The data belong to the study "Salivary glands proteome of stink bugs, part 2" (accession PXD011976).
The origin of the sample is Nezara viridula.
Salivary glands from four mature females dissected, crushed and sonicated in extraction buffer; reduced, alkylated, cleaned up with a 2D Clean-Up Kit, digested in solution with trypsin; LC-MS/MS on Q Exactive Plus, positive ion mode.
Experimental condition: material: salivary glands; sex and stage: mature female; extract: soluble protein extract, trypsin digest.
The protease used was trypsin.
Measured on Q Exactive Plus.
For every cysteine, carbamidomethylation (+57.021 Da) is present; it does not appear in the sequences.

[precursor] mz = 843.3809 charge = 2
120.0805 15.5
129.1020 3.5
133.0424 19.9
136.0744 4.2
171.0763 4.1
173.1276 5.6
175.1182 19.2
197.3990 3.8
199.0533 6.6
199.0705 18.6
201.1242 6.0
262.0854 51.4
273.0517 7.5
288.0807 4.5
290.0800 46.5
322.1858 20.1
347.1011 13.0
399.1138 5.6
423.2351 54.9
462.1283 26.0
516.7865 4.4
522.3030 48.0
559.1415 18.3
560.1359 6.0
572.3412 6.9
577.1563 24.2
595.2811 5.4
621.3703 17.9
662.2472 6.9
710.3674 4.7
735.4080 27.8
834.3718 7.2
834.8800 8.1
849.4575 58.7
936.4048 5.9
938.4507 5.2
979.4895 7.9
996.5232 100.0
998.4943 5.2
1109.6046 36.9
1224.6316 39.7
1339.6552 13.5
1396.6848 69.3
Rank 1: CEGDDLFNNVVTFR - confident, 99%
PTMs: only the fixed ones | Formula: C72H108N20O25S | Monoisotopic mass: 1684.7515 Da | Precursor mass error: -2.5 ppm | Matched intensity: 88% | Bond coverage: 12 of 13 | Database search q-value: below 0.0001 | From protein: Neurexin-4 (NEZAVI_LOCUS11836, A0A9P0HK71) | Organism: Nezara viridula
Labelled peaks:
120.0805	imm F
133.0424	a1
173.1276	int(VT-CO)
175.1182	y1
201.1242	int(VT)
262.0854	a2
288.0807	int(GDD)
290.0800	b2
322.1858	y2
347.1011	b3
423.2351	y3
462.1283	b4
522.3030	y4
559.1415	b5-H2O
577.1563	b5
621.3703	y5
735.4080	y6
834.3718	prec-H2O²⁺
834.8800	prec-H2O²⁺ 13C
849.4575	y7
979.4895	y8-NH3
996.5232	y8
1109.6046	y9
1224.6316	y10
1339.6552	y11
1396.6848	y12